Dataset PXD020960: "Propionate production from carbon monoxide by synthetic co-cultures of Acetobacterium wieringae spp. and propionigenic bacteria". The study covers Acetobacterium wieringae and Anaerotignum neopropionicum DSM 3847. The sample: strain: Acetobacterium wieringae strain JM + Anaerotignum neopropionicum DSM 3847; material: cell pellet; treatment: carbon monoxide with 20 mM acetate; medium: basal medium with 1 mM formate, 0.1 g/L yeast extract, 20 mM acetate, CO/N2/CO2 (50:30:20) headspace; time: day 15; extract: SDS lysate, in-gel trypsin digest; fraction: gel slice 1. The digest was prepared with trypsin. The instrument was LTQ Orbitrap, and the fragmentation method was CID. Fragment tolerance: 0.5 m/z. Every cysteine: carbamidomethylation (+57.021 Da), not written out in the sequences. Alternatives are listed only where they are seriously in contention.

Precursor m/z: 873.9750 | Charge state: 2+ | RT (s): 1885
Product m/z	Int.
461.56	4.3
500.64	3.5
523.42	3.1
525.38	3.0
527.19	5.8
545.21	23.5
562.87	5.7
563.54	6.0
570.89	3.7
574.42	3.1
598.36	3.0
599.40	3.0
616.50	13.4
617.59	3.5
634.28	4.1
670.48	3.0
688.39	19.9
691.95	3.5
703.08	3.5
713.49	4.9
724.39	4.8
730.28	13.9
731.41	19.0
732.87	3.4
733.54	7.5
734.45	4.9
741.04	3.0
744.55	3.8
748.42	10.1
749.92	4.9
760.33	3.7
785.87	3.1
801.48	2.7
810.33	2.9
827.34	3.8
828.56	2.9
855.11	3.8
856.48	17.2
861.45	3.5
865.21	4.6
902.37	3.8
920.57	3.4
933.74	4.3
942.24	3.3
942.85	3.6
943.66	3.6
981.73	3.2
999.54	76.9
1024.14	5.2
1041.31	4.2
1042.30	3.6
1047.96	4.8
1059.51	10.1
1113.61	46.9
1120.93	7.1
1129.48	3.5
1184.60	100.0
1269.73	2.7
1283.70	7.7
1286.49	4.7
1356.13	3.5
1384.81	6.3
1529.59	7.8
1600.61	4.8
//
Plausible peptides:
- TFNTVANPTINISGVAK: 99%
Share of listed intensity explained: 66%; Bonds covered: 10 of 16; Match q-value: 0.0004; Protein: Endo-1,4-beta-xylanase A (xynA1_6, A0A136WIQ2); Taxon: Anaerotignum neopropionicum; Measured neutral mass: 1745.935 Da
Annotation:
545.21,b5-H2O
574.42,y6
616.50,b6-H2O
617.59,b6-H2O+i
634.28,b6
688.39,y7
730.28,b7-H2O
731.41,b7-NH3
748.42,b7
749.92,y15(2+)
801.48,y8
827.34,b8-H2O
902.37,y9
999.54,y10
1059.51,b10
1113.61,y11
1184.60,y12
1269.73,b12-NH3
1283.70,y13
1384.81,y14